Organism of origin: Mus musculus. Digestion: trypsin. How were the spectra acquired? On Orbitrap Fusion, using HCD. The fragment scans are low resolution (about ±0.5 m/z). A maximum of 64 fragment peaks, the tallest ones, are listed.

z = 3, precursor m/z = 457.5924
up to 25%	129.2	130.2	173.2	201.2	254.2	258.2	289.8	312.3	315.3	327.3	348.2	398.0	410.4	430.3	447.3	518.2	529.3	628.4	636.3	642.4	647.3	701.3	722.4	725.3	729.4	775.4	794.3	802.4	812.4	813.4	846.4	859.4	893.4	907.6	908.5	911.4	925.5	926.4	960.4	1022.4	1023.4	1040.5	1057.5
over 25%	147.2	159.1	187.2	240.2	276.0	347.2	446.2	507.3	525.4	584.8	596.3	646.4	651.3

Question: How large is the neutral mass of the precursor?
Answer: Using (m/z − 1.00728) × 3, the mass is 1369.755 Da.

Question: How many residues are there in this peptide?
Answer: Its length is 13 residues.

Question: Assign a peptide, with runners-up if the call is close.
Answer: VRAPTAESLVAEK
Confidence: high
Not ruled out: none

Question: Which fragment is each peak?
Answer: 147.2: y1, 258.2: y2-H2O, 276.0: y2, 289.8: b6-H2O++, 327.3: b3, 347.2: y3, 398.0: b8-H2O++, 446.2: y4, 507.3: b5-H2O, 525.4: b5, 596.3: b6, 636.3: y12++, 646.4: y6, 647.3: y6 isotope, 725.3: b7, 775.4: y7, 794.3: b8-H2O, 812.4: b8, 813.4: b8 isotope, 846.4: y8, 925.5: b9, 926.4: b9 isotope

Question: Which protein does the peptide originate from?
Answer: IQ motif and SEC7 domain-containing protein 3 (Iqsec3, Q3TES0), residues 353 to 365.

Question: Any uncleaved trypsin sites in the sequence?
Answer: Cleavage did not occur after R2; the total is 1.

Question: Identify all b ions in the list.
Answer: b3, b5, b6, b7, b8 and b9.